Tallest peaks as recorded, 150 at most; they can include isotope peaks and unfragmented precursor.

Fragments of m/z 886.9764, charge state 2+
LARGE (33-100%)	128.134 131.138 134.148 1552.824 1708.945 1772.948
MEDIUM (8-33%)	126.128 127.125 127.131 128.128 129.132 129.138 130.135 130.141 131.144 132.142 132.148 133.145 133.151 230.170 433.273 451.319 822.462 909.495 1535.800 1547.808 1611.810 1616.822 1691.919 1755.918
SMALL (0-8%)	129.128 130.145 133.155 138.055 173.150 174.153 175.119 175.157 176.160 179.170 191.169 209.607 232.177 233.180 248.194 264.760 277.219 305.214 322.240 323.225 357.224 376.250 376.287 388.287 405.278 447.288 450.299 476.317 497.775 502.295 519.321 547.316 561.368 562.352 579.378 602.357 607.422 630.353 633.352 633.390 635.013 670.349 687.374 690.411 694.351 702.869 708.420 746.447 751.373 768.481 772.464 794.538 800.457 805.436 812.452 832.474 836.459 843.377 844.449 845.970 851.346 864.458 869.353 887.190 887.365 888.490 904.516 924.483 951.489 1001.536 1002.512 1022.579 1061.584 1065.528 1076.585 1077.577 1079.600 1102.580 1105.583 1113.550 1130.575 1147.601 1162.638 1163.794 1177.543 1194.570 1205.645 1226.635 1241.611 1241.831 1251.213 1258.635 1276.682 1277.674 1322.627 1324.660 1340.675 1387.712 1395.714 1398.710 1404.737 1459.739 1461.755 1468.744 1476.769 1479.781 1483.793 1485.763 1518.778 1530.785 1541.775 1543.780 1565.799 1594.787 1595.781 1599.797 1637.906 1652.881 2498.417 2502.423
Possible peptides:
- [+304.2071]-QNM[+15.9949]GISNEQK[+304.2071] - 99%
Monoisotopic mass: 1771.9384 Da
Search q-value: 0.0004
Precursor neutral mass: 1771.938 Da
Interpreted peaks: y1 +K[+304.2071] 451.32, y2 +Q 579.38, y3 +E 708.42, y4 +N 822.46, y5 +S 909.50, y6 +I 1022.58, y7 +G 1079.60, y8 +M[+15.9949] 1226.64, y9 +N 1340.68, b1 +[+304.2071]-Q 433.27, b2 +N 547.32, b3 +M[+15.9949] 694.35, b4 +G 751.37, b5 +I 864.46, b6 +S 951.49, b7 +N 1065.53, b8 +E 1194.57, b9 +Q 1322.63, y2-H2O 561.37, y2-NH3 562.35, y3-H2O 690.41, y4-NH3 805.44, y7-H2O 1061.58, y8-CH4SO 1162.64, y9-CH4SO 1276.68, b3-CH4SO 630.35, b4-CH4SO 687.37, b5-CH4SO 800.46, b7-CH4SO 1001.54, b8-CH4SO 1130.58, b8-NH3 1177.54, b9-CH4SO 1258.64, a1 405.28, a2 519.32, a5 836.46, prec 1772.95, tag ion 305.21, tag reporter 126.13, tag reporter 127.13, tag reporter 127.13, tag reporter 128.13, tag reporter 128.13, tag reporter 129.13, tag reporter 129.13, tag reporter 129.14, tag reporter 130.14, tag reporter 130.14, tag reporter 130.15, tag reporter 131.14, tag reporter 131.14, tag reporter 132.14, tag reporter 132.15, tag reporter 133.15, tag reporter 133.15, tag reporter 133.16, tag reporter 134.15

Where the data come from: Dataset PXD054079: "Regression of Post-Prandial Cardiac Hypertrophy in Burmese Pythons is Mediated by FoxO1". Derived from Python bivittatus. Experimental condition: material: heart ventricle tissue; mixed: pooled feeding timepoints (TMT multiplex). Proteins were proteolysed with trypsin. The peptides were measured on Q Exactive HF-X. Peaks come from MaxQuant's processed lists, in which most multiply charged fragments are given as 1+.